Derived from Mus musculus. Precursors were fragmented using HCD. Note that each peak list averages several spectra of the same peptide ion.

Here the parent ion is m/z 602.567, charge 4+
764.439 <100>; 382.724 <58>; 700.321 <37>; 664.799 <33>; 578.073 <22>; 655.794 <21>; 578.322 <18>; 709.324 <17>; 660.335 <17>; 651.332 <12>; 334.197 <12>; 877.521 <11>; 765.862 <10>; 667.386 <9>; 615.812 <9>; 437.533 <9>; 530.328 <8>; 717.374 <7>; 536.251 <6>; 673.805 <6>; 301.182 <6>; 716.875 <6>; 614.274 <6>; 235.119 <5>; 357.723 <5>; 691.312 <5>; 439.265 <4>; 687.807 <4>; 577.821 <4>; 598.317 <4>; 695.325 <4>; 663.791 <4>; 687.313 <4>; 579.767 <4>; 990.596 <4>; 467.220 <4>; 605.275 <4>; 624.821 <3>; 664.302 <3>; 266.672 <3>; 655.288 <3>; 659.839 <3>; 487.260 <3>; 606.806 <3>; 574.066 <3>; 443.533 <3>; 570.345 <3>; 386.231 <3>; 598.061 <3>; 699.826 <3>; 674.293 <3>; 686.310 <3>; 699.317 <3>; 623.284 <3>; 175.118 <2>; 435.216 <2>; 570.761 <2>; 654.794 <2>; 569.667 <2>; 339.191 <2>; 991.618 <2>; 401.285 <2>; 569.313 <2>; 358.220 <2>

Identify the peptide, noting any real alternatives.
(+144.10)-K(+144.10)DS(+79.97)LGSDSSTAIIPHELIR [confident]

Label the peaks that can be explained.
175.118  y1
235.119  internal PH
266.672  b2^2
301.182  b3-H3PO4^2
334.197  y5^2
357.723  b4-H3PO4^2
358.220  b4-H3PO4^2 13C
382.724  y6^2
386.231  b5-H3PO4^2
401.285  y3
435.216  b5^2
439.265  y7^2
487.260  b7-H3PO4^2
530.328  y4
536.251  b7^2
570.761  b8-H2O^2
578.073  p-H3PO4^4
578.322  p-H3PO4^4 13C
579.767  b8^2
598.061  p-H2O^4
598.317  p-H2O^4 13C
614.274  b9-H2O^2
623.284  b9^2
624.821  b10-H3PO4^2
660.335  b11-H3PO4^2
664.799  b10-H2O^2
667.386  y5
673.805  b10^2
700.321  b11-H2O^2
709.324  b11^2
716.875  b12-H3PO4^2
717.374  b12-H3PO4^2 13C
764.439  y6
765.862  b12^2
877.521  y7
990.596  y8

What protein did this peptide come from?
Suppressor of fused homolog (Sufu, Q9Z0P7), residues 344 to 362.

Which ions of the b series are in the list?
b2, b5, b7, b8, b9, b10, b11 and b12.